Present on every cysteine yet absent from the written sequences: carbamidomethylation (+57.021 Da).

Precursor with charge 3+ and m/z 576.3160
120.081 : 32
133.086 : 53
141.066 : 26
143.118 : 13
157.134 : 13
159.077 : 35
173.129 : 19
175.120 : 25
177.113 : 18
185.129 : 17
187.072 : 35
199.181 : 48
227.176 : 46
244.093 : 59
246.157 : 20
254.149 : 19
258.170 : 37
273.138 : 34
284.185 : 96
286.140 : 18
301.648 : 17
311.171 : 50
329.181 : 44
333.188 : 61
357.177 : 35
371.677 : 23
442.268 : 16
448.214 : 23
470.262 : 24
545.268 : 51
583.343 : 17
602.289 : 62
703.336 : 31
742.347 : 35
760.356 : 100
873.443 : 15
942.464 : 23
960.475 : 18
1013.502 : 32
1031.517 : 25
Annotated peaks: 175.120: y1 +R | 333.188: y3 +AS | 448.214: y4 +D | 545.268: y5 +P | 273.138: y5²⁺ | 602.289: y6 +G | 301.648: y6²⁺ | 703.336: y7 +T | 760.356: y8 +G | 873.443: y9 +L | 960.475: y10 +S | 1031.517: y11 +A | 187.072: b2 +AD | 244.093: b3 +G | 357.177: b4 +L | 470.262: b5 +I | 583.343: b6 +L | 742.347: y8-H2O | 371.677: y8-H2O²⁺ | 942.464: y10-H2O | 1013.502: y11-H2O | 159.077: a2 | 329.181: a4 | 442.268: a5 | 157.134: int. IA-CO | 185.129: int. IA | 199.181: int. LI-CO | 227.176: int. LI | 286.140: int. DGL
Putative peptide: ADGLILIASLGTGPDASR [confident]
Mods: none
Molecular formula: C74H127N21O26
Monoisotopic mass: 1725.9261 Da
Share of listed intensity explained: 72%
Protein's organism: Myxococcus xanthus
Observed mass: 1725.926 Da
Residues whose order the peaks leave open: A1-D2, A16-S17

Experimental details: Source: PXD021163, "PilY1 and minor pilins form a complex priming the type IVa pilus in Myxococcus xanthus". Sampled organism(s): Myxococcus xanthus DK 1622. Enzyme used for proteolysis: trypsin. Which instrument? Q Exactive.